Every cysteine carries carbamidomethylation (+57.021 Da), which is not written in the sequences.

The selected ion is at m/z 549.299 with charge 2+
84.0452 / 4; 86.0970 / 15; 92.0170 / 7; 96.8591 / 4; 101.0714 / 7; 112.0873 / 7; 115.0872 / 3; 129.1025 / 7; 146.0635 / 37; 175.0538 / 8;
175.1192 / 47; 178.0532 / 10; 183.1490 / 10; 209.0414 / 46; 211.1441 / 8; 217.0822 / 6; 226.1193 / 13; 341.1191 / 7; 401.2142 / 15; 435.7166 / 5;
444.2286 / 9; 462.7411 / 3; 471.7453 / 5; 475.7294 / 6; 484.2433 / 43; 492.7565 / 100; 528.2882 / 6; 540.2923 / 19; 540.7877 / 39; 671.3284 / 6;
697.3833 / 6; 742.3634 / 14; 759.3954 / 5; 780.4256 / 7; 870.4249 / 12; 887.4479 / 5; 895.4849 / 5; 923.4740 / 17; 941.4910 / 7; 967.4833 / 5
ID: LPQAMRPER
Est. probability: 99%
Other contenders: -
Calculated monoisotopic mass: 1096.5811 Da
Share of listed intensity explained: 71%
From protein: Pyochelin synthetase PchE (pchE, G3XCV2)
Protein positions: 1303-1311
Species: Pseudomonas aeruginosa
Observed mass: 1096.583 Da
Fragment annotation:
imm E-H2O: 84.0452
imm L/I: 86.0970
imm Q: 101.0714
imm R-NH3: 112.0873
y1: 175.1192
a2: 183.1490
b2: 211.1441
int PQ: 226.1193
y3: 401.2142
y7-NH3(2+): 435.7166
y7(2+): 444.2286
y8-NH3(2+): 484.2433
y8(2+): 492.7565
prec-H2O(2+): 540.2923
prec-NH3(2+): 540.7877
y5-NH3: 671.3284
b6: 697.3833
y6-NH3: 742.3634
y6: 759.3954
y7-NH3: 870.4249
y7: 887.4479
a8: 895.4849
b8: 923.4740
y8-NH3: 967.4833

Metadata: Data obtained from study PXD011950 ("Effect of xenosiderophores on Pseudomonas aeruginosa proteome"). Sample organism: Pseudomonas aeruginosa PAO1. Sample conditions: strain: PAO1; material: cell lysate; medium: iron-starvation medium. Digested with trypsin. The instrument in this experiment was Q Exactive.